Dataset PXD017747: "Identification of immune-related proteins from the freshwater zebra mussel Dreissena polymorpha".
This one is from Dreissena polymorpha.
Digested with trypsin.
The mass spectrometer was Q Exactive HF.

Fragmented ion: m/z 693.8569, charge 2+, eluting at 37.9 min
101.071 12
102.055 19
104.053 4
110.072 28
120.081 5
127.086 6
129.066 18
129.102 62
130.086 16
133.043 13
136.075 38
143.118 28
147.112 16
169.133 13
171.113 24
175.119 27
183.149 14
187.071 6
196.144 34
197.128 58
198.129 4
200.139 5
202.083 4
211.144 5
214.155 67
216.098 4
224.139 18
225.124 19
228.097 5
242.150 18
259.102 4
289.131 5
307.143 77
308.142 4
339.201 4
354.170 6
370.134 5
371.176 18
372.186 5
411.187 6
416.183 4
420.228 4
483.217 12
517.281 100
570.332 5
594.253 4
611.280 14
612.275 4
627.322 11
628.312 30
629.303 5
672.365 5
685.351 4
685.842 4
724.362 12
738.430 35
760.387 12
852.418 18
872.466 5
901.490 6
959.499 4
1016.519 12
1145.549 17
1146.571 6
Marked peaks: 101.07: a1; 102.06: imm(E); 129.10: y1-H2O; 130.09: y1-NH3; 133.04: imm(C(cam)); 147.11: y1; 183.15: int PI-CO; 187.07: int EG; 202.08: int SN; 211.14: int PI; 214.16: a2; 224.14: b2-H2O; 225.12: b2-NH3; 242.15: b2; 259.10: int GSN; 289.13: y2-H2O; 307.14: y2; 339.20: int IQP; 354.17: b3-NH3; 371.18: int PIC[+57.0215]; 372.19: int GSNI; 411.19: b4-NH3; 420.23: y3; 517.28: y4; 611.28: b6-H2O; 628.31: y5-NH3; 724.36: b7-H2O; 852.42: b8-H2O; 872.47: y7; 959.50: y8; 1016.52: y9
Peptide call: QIEGSNIQPIC[+57.0215]K
Posterior probability: 99%
PTMs: carbamidomethylation on C11
Elemental formula: C58H99N17O20S
Theoretical neutral mass: 1385.6973 Da
Precursor error: +1.4 ppm
Share of listed intensity explained: 58%
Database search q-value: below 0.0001
Observed mass: 1385.699 Da
Order not fixed by the main ion series: Q1-I2, N6-Q8